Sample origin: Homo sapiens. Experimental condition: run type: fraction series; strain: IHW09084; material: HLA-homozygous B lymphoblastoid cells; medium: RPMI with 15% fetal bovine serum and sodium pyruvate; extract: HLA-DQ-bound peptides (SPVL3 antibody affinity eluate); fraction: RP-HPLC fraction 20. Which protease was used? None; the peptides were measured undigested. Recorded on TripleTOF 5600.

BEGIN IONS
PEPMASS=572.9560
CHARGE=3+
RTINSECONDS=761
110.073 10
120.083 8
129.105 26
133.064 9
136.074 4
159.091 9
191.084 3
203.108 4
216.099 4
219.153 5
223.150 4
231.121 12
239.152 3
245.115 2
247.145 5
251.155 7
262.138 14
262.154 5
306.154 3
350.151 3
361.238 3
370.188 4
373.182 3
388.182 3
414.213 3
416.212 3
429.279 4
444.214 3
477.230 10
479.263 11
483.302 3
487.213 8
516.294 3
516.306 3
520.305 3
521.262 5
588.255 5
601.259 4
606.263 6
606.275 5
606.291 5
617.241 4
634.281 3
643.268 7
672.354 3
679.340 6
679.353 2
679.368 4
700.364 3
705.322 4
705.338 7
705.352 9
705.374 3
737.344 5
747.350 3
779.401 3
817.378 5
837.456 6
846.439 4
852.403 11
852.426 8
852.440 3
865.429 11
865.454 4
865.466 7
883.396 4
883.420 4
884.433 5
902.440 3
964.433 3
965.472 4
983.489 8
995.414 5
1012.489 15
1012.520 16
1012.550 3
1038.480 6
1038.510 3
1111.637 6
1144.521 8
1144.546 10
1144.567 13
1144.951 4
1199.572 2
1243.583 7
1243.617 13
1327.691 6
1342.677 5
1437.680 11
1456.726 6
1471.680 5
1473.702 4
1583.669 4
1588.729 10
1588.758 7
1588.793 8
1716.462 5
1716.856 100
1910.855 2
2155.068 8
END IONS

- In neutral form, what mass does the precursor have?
  1715.846 Da, the result of (m/z minus 1.00728) times 3.

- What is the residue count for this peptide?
  13 residues long.

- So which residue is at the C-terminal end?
  D (aspartate).

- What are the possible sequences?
  KHLHYWFVESQKD
Posterior probability: 0.99
Runners-up: none

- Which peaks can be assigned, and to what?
  y2+ 262.138, y4+ 477.230, y5+ 606.275, y6+ 705.338, y7+ 852.403, y8+ 1038.480, y12+ 1588.758, b4+ 516.306, b5+ 679.368, b6+ 865.454, b7+ 1012.520, y2-NH3+ 245.115, y5-H2O+ 588.255, b3-H2O+ 361.238, b11-H2O+ 1437.680, a6+ 837.456, parent+ 1716.856, Imm-H 110.073, Imm-F 120.083, Imm-Y 136.074, Imm-W 159.091